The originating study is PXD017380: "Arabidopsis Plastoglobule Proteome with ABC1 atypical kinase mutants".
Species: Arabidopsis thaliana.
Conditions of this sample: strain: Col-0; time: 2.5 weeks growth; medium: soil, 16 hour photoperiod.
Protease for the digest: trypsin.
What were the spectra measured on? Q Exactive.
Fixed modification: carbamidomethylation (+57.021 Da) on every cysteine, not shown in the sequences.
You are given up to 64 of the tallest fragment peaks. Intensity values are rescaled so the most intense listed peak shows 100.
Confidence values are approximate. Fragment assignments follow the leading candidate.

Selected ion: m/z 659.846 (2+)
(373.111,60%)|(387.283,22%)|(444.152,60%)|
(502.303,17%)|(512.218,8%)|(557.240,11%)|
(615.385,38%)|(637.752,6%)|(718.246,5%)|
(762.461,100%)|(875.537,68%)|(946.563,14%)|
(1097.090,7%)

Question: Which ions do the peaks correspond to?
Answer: 502.30 is y4, 615.39 is y5 +L, 762.46 is y6 +F, 875.54 is y7 +L, 946.56 is y8 +A, 373.11 is b3 +[Gln->pyro-Glu]-QM[Oxidation]N, 444.15 is b4 +A, 557.24 is b5 +L

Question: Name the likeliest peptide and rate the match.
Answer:
#1 [Gln->pyro-Glu]-QM[Oxidation]NALFLDLVR [confident]

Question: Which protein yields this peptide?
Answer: Uncharacterized aarF domain-containing protein kinase At5g05200, chloroplastic (At5g05200, Q9ASX5), residues 472 to 482; it is shared, with other genes numbering 2.

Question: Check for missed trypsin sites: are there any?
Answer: No missed cleavages.